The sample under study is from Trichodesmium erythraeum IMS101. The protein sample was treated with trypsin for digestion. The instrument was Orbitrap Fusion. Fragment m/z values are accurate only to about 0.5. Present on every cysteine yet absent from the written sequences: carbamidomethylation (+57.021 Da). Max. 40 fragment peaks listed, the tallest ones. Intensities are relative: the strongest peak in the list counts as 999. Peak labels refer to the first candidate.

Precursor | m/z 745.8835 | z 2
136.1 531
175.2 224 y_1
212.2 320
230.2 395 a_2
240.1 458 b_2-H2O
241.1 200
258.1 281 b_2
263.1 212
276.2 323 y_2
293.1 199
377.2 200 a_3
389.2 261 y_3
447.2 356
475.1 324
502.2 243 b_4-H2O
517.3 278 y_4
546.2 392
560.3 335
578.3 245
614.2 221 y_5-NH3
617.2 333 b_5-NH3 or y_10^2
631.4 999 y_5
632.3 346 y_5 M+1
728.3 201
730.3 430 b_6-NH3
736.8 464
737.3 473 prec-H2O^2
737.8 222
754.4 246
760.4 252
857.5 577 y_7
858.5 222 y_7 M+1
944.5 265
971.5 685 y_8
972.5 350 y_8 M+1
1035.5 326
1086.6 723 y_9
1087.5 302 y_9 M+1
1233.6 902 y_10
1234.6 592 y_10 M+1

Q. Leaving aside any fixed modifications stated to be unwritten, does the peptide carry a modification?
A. No.

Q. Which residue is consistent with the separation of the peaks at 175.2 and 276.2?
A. The gap is 101.0, which matches threonine (T), residue mass 101.0.

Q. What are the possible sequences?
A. QEFDNLLNQITR
Assignment confidence: 99%